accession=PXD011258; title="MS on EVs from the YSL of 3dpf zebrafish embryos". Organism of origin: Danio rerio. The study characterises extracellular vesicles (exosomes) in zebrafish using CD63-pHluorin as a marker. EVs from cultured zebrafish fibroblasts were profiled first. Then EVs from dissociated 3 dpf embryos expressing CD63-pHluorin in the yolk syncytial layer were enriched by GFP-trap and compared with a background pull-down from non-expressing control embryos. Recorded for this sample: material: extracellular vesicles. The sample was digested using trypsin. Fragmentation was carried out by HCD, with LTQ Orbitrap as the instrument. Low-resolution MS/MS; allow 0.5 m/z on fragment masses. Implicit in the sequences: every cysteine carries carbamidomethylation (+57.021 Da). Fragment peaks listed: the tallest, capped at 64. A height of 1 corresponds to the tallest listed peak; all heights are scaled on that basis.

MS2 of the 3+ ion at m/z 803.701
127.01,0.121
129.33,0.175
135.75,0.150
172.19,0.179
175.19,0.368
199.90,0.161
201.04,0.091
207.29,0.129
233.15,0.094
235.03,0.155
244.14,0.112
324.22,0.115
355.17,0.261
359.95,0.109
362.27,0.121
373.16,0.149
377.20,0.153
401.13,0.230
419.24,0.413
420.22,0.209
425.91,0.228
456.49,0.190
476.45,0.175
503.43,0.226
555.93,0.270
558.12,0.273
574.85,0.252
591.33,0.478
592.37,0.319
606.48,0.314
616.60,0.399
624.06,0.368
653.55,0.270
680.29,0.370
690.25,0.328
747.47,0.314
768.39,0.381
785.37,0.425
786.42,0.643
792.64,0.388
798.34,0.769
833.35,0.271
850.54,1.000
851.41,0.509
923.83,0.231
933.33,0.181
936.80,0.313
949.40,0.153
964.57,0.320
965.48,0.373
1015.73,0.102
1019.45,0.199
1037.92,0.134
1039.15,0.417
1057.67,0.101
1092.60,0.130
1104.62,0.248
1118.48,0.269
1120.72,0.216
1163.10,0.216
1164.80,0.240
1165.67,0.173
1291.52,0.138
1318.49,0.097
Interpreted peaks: 172.19 is b2; 175.19 is y1; 377.20 is y6²⁺; 503.43 is y4; 616.60 is y5; 624.06 is b10²⁺; 850.54 is y7; 851.41 is y7+i; 964.57 is y8; 1037.92 is y17²⁺; 1092.60 is y9; 1118.48 is b9
Match: GNYCGHNEWQAQNPHIQSIR
Probability: 99%
Next best: none
Chemical formula: C102H149N35O32S | Calculated mass: 2408.0829 Da | Intensity explained: 24% | Backbone bonds with an ion: 11 of 19 | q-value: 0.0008 | From protein: Gamma-crystallin N-B (crygnb, Q6DGY7) | Protein positions: 158-177 | Species: Danio rerio | Precursor neutral mass: 2408.081 Da